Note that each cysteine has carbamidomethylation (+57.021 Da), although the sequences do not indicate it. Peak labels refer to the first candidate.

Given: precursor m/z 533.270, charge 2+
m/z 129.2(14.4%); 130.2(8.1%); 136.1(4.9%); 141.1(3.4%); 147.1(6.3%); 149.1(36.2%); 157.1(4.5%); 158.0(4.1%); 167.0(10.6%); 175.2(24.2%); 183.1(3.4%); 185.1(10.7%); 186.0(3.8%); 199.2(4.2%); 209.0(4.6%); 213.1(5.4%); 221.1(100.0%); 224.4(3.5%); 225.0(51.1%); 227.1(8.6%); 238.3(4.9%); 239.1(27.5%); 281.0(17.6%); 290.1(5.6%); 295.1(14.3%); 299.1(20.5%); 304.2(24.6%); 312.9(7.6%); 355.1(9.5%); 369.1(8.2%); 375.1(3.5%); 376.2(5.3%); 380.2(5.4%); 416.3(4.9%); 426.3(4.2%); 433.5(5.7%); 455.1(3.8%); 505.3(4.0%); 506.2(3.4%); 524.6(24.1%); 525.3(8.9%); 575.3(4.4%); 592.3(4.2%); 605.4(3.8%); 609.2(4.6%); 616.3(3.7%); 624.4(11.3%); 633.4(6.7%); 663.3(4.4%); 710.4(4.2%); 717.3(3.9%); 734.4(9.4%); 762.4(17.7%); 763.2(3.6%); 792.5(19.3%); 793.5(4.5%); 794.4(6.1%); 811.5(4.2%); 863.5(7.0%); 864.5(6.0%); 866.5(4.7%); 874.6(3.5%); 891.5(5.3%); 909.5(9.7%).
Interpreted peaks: {"175.2": "y1 +R", "304.2": "y2 +E", "794.4": "y6", "909.5": "y7 +D", "633.4": "b5", "762.4": "b6 +E", "157.1": "y1-H2O", "416.3": "y3-NH3", "616.3": "b5-NH3", "129.2": "a1", "734.4": "a6", "524.6": "p-H2O²⁺", "136.1": "imm(Y)", "763.2": "b6 13C"}
Candidate: RDYVVEER (prob. 0.99)
Modified residues: none
Calculated monoisotopic mass: 1064.5251 Da
Matched intensity: 23%
Bonds covered: 5 of 7
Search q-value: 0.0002
From protein: NAD kinase (ppnK, I7FN33)
Location: 131-138
Protein's organism: Mycolicibacterium smegmatis
Observed mass: 1064.525 Da

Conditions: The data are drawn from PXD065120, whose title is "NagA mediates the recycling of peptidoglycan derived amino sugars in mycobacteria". Organism(s): Mycolicibacterium smegmatis. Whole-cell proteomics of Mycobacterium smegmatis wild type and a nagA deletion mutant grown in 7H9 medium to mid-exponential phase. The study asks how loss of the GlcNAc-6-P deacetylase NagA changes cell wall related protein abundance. Cells grown in 7H9 to OD600 0.8, lysed by lysozyme, bead-beating and sonication; proteins run briefly on SDS-PAGE, in-gel trypsin digestion; nanoLC on Orbitrap Fusion, HCD, label-free. Recorded for this sample: material: whole cells; medium: Middlebrook 7H9; time: mid-exponential phase (OD600 0.8); genotype: nagA deletion mutant. Digestion of the proteins employed trypsin. Instrument of acquisition: Orbitrap Fusion. Fragment masses are of low resolution, good to about 0.5 m/z.